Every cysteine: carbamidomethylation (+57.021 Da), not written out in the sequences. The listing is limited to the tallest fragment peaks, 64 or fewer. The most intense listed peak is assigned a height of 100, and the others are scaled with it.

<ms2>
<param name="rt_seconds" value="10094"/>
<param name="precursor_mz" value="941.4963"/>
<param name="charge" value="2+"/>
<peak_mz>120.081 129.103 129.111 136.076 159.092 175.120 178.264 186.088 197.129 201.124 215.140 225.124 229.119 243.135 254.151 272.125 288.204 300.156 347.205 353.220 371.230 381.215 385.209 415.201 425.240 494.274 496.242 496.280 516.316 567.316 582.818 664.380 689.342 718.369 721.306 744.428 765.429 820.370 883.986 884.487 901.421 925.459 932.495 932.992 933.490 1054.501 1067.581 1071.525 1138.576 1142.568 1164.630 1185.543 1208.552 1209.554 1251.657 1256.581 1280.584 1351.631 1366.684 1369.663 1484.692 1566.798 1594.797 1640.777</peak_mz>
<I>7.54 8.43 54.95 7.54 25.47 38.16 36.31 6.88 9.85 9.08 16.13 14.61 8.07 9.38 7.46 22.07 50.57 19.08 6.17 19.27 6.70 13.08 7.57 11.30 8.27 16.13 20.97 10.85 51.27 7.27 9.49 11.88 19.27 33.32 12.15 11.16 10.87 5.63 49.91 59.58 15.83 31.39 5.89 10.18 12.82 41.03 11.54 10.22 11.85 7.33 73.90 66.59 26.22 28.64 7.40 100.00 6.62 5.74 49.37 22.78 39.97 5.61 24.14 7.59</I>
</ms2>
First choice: DLWFRPPPELDVEIR (99%)
Mods: none | Formula: C88H132N22O24 | Error: -0.2 ppm | Explained intensity: 42% | Bond coverage: 10 of 14 | From protein: Hypothetical conserved protein (RHE_CH02538, Q2K773) | Residues: 21-35 | Taxon: Rhizobium etli | Observed mass: 1880.978 Da | Order taken from the database: F4-R5, P7-E9, V12-E13
Peak identities:
- y10, 1164.630
- y14²⁺+i, 884.487
- y4, 516.316
- y2, 288.204
- y14²⁺, 883.986
- b11, 1366.684
- y1, 175.120
- b5, 718.369
- immonium W, 159.092
- b13, 1594.797
- precursor-NH3²⁺+i, 933.490
- b9, 1138.576
- y9, 1067.581
- b3, 415.201
- y6, 744.428
- precursor-NH3²⁺, 932.992
- y10²⁺, 582.818
- a2, 201.124
- b2, 229.119
- immonium F, 120.081
- b10, 1251.657
- precursor-H2O²⁺, 932.495
- a13, 1566.798
Further peaks fit a co-eluting peptide: ELGVDIAMECTGIFTAR (2+, m/z 941.96): b2 243.135, b3 300.156, y3 347.205, y4 494.274, y6 664.380, y7 765.429, y8 925.459, y9 1054.501, y10 1185.543, y11 1256.581, y12 1369.663, y13 1484.692, y15 1640.777

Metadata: The biological material was derived from Rhizobium etli CFN 42. enzyme=trypsin. Fragmentation by HCD; spectra measured on LTQ.